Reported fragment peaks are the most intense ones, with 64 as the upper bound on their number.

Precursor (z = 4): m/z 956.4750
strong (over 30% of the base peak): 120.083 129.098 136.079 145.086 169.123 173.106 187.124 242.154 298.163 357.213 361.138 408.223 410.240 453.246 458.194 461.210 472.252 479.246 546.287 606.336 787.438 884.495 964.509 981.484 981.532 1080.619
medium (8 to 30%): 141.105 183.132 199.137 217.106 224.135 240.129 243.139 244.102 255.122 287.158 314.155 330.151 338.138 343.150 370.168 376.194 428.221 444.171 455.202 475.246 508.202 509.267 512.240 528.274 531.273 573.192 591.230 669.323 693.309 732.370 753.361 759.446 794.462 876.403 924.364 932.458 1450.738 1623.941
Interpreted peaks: 120.083 (imm F), 145.086 (y3^2), 357.213 (int(IKD)), 361.138 (b4), 376.194 (y4), 410.240 (int(PGALA)), 444.171 (b5-H2O), 787.438 (y9), 884.495 (y10), 964.509 (y11-NH3), 981.532 (y11), 1080.619 (y12)
First choice: TGSDTM[Oxidation]FIAPVTVGDGAYSGAGTVIKDDVPPGALAVSGGR
Probability correct: 60%
Measured neutral mass: 3821.871 Da

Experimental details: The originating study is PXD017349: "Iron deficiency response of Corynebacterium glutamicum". Organism(s): Corynebacterium glutamicum ATCC 13032. Experimental condition: strain: ATCC 13032; genotype: wild type; material: cells; medium: glucose minimal medium; time: late exponential phase; treatment: regular iron; dose: 36 µM iron. Protease: trypsin. Data were collected on TripleTOF 6600.